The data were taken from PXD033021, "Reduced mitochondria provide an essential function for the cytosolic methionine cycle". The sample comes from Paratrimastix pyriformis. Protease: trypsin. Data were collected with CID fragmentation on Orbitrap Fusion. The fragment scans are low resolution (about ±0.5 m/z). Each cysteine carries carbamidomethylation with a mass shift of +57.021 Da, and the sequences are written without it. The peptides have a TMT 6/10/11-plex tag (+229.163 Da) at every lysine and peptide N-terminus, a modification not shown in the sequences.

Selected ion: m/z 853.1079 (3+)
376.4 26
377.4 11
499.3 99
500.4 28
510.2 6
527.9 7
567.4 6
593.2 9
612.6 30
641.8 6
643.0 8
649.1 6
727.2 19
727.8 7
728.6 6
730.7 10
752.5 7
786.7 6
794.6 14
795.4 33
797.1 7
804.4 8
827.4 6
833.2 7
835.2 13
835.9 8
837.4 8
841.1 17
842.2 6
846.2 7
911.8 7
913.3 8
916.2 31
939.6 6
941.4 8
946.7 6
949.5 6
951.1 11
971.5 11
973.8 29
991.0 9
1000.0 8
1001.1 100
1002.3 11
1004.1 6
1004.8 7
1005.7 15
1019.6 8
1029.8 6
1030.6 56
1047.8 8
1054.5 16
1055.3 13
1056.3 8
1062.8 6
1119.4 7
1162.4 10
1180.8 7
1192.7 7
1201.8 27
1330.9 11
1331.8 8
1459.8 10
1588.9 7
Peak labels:
499.3 y4
612.6 y5 +L
752.5 y12^2
939.6 y15^2 +FNL
593.2 b3 +TVY
827.4 b5 +SF
941.4 b6 +N
1054.5 b7 +L
1201.8 b8 +F
1330.9 b9 +E
1459.8 b10 +E
730.7 b10^2
1588.9 b11 +E
795.4 b11^2
916.2 b13^2 +IE
973.8 b14^2 +D
500.4 y4 iso1
1331.8 b9 iso1
Best match: TVYSFNLFEEEIEDLPNLR (almost certain)
Mods: only the fixed ones
Molecular formula: C114[13C]4H178N25[15N]O37
Cleavages seen: 12 of 18
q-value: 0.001
Measured neutral mass: 2556.302 Da